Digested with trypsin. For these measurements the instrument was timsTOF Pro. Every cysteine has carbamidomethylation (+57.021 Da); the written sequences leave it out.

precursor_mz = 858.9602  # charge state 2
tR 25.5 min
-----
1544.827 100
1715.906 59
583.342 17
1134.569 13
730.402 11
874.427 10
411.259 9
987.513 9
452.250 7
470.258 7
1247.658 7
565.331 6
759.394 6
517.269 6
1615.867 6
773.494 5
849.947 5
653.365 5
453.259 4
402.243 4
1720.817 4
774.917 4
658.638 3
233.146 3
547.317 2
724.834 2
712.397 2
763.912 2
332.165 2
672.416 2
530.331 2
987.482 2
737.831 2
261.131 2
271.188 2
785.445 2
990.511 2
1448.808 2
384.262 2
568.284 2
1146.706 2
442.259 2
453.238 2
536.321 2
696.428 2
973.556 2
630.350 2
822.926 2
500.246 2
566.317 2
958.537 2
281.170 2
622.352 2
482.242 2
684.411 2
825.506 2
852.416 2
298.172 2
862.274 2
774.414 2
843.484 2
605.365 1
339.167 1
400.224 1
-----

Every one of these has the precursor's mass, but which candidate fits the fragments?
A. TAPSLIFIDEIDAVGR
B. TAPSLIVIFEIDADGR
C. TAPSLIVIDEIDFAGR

Candidate A, TAPSLIFIDEIDAVGR.

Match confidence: 0.99
Explained peaks:
mz,ion
402.24,y4+
517.27,y5+
630.35,y6+
759.39,y7+
874.43,y8+
987.51,y9+
1134.57,y10+
1247.66,y11+
1544.83,y14+
1615.87,y15+
470.26,b5+
583.34,b6+
730.40,b7+
843.48,b8+
958.54,b9+
500.25,y5-NH3+
763.91,y14-H2O++
339.17,b4-H2O+
452.25,b5-H2O+
565.33,b6-H2O+
712.40,b7-H2O+
849.95,precursor-H2O++
411.26,internal PSLI